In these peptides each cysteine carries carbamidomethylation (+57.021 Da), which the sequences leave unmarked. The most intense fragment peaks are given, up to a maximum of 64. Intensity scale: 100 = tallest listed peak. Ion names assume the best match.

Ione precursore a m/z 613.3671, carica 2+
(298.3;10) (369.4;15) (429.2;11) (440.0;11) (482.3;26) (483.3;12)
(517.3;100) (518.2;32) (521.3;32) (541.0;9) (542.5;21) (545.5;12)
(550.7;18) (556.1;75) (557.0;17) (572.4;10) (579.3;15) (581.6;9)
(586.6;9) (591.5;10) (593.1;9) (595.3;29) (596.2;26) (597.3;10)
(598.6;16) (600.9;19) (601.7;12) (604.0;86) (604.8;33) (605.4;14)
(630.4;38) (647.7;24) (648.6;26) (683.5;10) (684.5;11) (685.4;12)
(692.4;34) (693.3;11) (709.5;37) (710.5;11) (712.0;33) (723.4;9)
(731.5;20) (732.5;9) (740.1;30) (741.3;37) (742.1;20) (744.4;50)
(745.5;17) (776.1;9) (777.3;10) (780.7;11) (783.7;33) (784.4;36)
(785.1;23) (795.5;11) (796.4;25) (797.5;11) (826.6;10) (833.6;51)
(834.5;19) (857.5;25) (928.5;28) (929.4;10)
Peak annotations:
mz,ion
517.3,y(5)
630.4,y(6) +L
744.4,y(7) +N
857.5,y(8) +L
429.2,y(8)^2
928.5,y(9) +A
521.3,y(10)^2 +I
298.3,b(3) +ALI
369.4,b(4) +A
482.3,b(5) +L
709.5,b(7) +NL
579.3,b(6)-NH3
692.4,b(7)-NH3
518.2,y(5) 13C
693.3,b(7)-NH3 13C
710.5,b(7) 13C
745.5,y(7) 13C
929.4,y(9) 13C
Assignment: ALIALNLPTSGR (confidence 99%)
PTMs: none
Molecular formula: C54H96N16O16
Calculated monoisotopic mass: 1224.7190 Da
Bond coverage: 6 of 11
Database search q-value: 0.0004
Protein match: DUF1995 domain-containing protein (KP509_01G104600, A0A8T2VJG8)

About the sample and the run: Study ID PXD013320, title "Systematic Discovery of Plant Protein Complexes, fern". The sample was taken from Ceratopteris richardii. Native protein complexes of fern (Ceratopteris richardii) frond extract were separated by size exclusion chromatography to profile co-fractionating proteins. Runs are consecutive fractions of a single separation, with no treatment comparison. Sample conditions: run type: fraction series; material: frond extract; extract: native extract, size exclusion chromatography. The proteins had been digested by trypsin. Instrument = Orbitrap Fusion. Low-resolution MS/MS; allow 0.5 m/z on fragment masses.